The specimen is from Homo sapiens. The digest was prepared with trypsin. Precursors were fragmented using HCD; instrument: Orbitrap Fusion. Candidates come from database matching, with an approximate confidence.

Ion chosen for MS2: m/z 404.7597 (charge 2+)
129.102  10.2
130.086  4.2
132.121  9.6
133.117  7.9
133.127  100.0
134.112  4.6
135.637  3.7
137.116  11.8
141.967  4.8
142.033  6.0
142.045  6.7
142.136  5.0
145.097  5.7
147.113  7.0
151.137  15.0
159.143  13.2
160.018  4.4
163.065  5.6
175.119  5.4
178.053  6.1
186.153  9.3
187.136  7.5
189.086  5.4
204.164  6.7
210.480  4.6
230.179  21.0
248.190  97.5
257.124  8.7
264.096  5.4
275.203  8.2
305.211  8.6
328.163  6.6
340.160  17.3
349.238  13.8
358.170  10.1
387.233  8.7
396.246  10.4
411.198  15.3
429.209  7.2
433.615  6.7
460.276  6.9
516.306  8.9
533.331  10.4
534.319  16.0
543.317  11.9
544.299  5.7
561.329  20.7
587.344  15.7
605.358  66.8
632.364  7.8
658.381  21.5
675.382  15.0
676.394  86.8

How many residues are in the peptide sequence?
Residues: 9.

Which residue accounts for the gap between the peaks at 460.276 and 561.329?
The spacing comes out at 101.053. That corresponds to threonine (T), residue mass 101.048.

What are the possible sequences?
K(+4)AAGGATPK(+4), confident

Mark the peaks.
mz,ion
151.137,y1
248.190,y2
349.238,y3
534.319,y6
605.358,y7
676.394,y8
204.164,b2
275.203,b3
460.276,b6
561.329,b7
658.381,b8
133.127,y1-H2O
134.112,y1-NH3
230.179,y2-H2O
516.306,y6-H2O
587.344,y7-H2O
186.153,b2-H2O
187.136,b2-NH3
543.317,b7-H2O
544.299,b7-NH3
533.331,a7
396.246,p-NH3(2+)
257.124,int. AAGG